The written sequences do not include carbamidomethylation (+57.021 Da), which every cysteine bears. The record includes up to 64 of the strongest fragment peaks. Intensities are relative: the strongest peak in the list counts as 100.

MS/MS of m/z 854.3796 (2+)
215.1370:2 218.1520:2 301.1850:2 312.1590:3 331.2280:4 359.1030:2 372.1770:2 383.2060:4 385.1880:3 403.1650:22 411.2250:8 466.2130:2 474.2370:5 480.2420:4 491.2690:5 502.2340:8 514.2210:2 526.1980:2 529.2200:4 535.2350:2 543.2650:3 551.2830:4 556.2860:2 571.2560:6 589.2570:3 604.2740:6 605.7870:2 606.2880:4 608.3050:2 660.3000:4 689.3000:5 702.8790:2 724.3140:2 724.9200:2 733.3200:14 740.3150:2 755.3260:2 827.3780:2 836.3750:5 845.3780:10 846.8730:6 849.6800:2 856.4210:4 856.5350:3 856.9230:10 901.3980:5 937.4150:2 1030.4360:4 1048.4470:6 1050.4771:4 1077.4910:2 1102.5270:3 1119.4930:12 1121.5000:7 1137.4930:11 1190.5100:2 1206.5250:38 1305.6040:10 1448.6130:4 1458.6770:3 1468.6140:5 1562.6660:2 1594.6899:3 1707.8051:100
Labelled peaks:
218.1520  y2
331.2280  y3
491.2690  y4
606.2880  y5
836.3750  y7
937.4150  y8
1048.4470  y9
1119.4930  y10
1206.5250  y11
1305.6040  y12
733.3200  y13++
1594.6899  y14
403.1650  b3
502.2340  b4
589.2570  b5
660.3000  b6
474.2370  y4-NH3
1030.4360  y9-H2O
1448.6130  y13-NH3
724.3140  y13-H2O++
571.2560  b5-H2O
215.1370  a2
845.3780  p-H2O++
Rank 1: IECVSAE(-h2o)TTEDCIAK
Estimated probability: 0.50
Also possible: IECVSAET(-h2o)TEDCIAK, 0.35
Too few site-determining ions to place the modification firmly.
From protein: Serotransferrin (TF, P02787) | Protein positions: 385-399 | Taxon: Homo sapiens

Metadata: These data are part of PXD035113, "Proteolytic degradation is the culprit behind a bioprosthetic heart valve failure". Sampled organism(s): Homo sapiens. Protein cleavage by trypsin. Data were collected on maXis.